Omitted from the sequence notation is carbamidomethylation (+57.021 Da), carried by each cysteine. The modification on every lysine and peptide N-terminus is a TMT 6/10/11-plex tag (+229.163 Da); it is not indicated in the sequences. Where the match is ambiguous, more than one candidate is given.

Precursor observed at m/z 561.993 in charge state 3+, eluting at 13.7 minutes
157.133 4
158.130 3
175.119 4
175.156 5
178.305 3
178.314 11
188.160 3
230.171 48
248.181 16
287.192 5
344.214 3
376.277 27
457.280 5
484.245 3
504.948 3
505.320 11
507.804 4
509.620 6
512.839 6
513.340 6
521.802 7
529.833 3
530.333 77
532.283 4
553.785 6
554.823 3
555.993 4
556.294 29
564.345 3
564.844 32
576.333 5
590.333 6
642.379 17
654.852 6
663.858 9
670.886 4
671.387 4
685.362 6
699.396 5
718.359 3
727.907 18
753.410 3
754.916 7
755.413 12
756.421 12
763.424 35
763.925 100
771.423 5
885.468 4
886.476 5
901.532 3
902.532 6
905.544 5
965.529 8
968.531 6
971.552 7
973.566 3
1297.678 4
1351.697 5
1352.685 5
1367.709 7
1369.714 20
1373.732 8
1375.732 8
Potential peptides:
#1 GGPDKEHEK (confident)
PTMs: only the fixed ones
Share of listed intensity explained: 31%
Bonds covered: 7 of 8
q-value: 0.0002
Fragment assignments: 230.171 [cleaved tag] | 287.192 [b(1)] | 344.214 [b(2)] | 376.277 [y(1)] | 457.280 [b(5)(2+)] | 505.320 [y(2)] | 521.802 [b(6)(2+)] | 555.993 [precursor-18(3+)] | 556.294 [b(4)] | 564.844 [y(5)(2+)] | 590.333 [b(7)(2+)] | 642.379 [y(3)] | 654.852 [b(8)(2+)] | 670.886 [y(7)(2+)] | 671.387 [y(7)(2+) isotope] | 699.396 [y(8)(2+)] | 753.410 [y(4)-18] | 771.423 [y(4)]

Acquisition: In terms of species, the sample is from Arabidopsis thaliana. Recorded for this sample: strain: Col-4; material: seedlings; genotype: wild type; medium: half-strength Murashige and Skoog, 1% sucrose, agar; fraction: 5. Proteolytic enzyme: trypsin. Fragmentation was carried out by HCD, with Orbitrap Fusion Lumos as the instrument.